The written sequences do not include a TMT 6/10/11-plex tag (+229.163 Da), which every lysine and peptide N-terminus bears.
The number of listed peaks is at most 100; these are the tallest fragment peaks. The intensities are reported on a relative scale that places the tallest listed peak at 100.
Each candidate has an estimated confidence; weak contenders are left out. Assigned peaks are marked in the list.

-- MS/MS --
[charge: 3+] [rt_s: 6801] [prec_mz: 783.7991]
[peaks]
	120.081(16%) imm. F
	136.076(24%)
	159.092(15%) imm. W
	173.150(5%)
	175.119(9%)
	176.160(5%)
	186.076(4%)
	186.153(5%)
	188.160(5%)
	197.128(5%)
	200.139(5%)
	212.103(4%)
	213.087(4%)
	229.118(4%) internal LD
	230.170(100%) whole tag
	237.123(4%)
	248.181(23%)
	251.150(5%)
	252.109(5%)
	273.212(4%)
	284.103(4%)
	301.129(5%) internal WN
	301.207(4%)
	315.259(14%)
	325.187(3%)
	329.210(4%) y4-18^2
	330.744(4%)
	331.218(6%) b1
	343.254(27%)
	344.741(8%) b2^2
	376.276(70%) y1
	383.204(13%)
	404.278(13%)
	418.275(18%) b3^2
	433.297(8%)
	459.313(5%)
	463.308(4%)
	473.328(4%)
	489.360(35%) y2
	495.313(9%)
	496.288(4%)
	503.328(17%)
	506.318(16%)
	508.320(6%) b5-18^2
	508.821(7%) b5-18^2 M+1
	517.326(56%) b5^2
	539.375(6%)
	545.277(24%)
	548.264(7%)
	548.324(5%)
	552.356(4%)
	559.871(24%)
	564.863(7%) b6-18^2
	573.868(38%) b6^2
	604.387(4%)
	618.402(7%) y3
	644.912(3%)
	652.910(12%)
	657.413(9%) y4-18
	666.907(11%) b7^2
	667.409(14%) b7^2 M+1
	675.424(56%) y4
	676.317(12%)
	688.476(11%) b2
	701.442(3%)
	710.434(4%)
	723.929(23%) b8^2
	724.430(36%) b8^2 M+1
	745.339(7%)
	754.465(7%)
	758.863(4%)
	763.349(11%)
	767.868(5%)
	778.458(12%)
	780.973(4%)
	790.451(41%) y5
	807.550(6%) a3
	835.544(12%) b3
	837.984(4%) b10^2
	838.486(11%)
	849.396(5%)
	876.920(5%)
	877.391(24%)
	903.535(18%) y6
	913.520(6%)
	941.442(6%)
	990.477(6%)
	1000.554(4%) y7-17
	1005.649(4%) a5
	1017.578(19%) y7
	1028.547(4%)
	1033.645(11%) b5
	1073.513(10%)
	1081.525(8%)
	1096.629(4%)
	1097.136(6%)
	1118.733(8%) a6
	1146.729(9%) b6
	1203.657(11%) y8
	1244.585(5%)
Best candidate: TKFPTIWNLDGELK (secure)
PTMs: only the fixed ones
Chemical formula: C102[13C]12H180N21[15N]3O28
Calculated monoisotopic mass: 2348.3713 Da
Intensity explained: 58%
Bond coverage: 12 of 13
Protein: Vesicular inhibitory amino acid transporter (VGAT, A1Z9M6)
Position in protein: 440-453
Protein's organism: Drosophila melanogaster

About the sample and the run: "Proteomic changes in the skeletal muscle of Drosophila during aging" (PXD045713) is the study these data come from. This one is from Drosophila melanogaster. Protease: trypsin. How were the spectra acquired? On Orbitrap Fusion, using HCD.